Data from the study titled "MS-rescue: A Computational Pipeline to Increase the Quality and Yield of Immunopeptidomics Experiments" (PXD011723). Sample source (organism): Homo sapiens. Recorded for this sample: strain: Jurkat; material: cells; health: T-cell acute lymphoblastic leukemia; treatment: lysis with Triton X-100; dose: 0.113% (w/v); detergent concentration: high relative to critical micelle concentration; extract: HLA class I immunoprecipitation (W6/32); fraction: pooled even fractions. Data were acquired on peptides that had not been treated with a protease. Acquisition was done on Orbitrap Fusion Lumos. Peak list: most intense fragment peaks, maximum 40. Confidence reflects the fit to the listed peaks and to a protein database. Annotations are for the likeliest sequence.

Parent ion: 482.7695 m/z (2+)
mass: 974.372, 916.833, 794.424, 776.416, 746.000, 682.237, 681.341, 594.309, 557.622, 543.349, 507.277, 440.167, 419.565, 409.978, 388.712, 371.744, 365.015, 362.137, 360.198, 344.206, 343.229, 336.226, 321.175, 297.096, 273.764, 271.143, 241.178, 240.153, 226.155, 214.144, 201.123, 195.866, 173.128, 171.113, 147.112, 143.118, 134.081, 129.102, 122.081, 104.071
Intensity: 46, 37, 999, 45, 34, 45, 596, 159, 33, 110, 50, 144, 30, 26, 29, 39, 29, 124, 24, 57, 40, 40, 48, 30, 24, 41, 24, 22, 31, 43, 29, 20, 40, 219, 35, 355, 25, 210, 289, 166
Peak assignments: y8+ at 794.42, y7+ at 681.34, a2+ at 143.12, b2+ at 171.11, y1-H2O+ at 129.10, y6+ at 594.31, y5+ at 507.28, y3+ at 321.18, y8-H2O+ at 776.42, internal-LS-CO at 173.13, y1+ at 147.11, y8-H2O++ at 388.71, internal-LS at 201.12
Best candidate: AVLSSSVSSK
Estimated probability: 0.99
Modified residues: none
Calculated monoisotopic mass: 963.5237 Da
Precursor mass error: +0.8 ppm
Explained intensity: 64%
Protein: Mitochondrial coenzyme A transporter SLC25A42 (SLC25A42, Q86VD7)
Protein positions: 18-27
Measured neutral mass: 963.524 Da